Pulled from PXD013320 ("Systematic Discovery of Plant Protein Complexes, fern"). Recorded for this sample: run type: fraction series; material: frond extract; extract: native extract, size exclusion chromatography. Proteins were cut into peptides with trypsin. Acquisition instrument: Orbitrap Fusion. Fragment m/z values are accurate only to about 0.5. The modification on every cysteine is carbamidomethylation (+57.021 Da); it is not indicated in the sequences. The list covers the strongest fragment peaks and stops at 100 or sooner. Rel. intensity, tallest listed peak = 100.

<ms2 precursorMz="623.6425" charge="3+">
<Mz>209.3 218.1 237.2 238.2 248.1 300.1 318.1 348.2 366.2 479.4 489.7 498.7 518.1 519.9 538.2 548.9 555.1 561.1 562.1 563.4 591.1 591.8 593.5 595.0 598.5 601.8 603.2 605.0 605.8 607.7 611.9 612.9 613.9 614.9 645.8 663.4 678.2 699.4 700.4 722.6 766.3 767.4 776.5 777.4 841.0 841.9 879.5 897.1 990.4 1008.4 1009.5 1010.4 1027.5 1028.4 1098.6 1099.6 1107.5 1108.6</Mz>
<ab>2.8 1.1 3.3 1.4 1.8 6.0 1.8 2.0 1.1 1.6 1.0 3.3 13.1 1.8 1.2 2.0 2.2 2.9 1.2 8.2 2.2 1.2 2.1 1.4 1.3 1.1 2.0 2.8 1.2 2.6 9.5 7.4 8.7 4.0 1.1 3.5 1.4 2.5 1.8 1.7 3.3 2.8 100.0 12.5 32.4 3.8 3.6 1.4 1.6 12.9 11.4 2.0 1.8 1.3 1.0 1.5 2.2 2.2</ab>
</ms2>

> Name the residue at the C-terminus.
Lysine, i.e. K.

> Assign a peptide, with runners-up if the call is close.
STEPETVEEPAKPPETK
Chance of being right: 0.99

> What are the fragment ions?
{"y14++": 776.5, "y15++": 841.0, "y14+++": 518.1, "y10++": 563.4, "b3-H2O": 300.1, "y12++": 663.4, "y9++": 498.7, "y15+++": 561.1, "y6": 699.4, "y10-H2O": 1107.5}

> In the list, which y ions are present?
y6, y9, y10, y12, y14 and y15.

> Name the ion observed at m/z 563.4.
m/z 563.4 corresponds to y10++, i.e. the last 10 residues (EEPAKPPETK), charge 2+.

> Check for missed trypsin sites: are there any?
There are none.